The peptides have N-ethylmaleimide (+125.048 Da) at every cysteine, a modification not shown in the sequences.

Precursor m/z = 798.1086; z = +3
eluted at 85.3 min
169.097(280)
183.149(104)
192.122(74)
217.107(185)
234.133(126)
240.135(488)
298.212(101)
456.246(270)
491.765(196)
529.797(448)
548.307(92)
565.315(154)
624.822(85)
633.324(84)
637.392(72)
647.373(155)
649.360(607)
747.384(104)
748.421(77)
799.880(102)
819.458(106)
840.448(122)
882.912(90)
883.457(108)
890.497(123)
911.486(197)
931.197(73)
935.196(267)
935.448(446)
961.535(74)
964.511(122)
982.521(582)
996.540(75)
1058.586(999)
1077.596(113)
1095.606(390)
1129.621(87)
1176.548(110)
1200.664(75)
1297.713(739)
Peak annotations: 169.097 = internal PA | 240.135 = internal PAA | 529.797 = y11++ | 565.315 = y12++ | 647.373 = y6 | 649.360 = y14++ | 748.421 = y7 | 819.458 = y8 | 840.448 = b9 | 890.497 = y9 | 911.486 = b10 | 961.535 = y10 | 964.511 = b11-H2O | 982.521 = b11 | 1058.586 = y11 | 1077.596 = b12-H2O | 1095.606 = b12 | 1129.621 = y12 | 1200.664 = y13 | 1297.713 = y14
Peptide call: VPTEGLATAAAIPAAPAAATPTSSKK
Posterior probability: 0.75
Next best: PVTEGLATAAAIPAAPAAATPTSSKK - 0.15
Precursor neutral mass: 2391.304 Da

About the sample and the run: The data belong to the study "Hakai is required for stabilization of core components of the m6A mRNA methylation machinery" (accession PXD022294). This one is from Drosophila melanogaster. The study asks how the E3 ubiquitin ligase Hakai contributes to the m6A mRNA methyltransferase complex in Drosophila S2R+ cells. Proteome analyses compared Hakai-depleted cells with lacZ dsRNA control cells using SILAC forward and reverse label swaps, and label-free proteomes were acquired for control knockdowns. The sample: strain: S2R+; material: cells; silac mix: Hakai knockdown (heavy) vs lacZ control knockdown (light), forward. Peptides were produced with trypsin as the protease. Which instrument and fragmentation? Q Exactive Plus and HCD.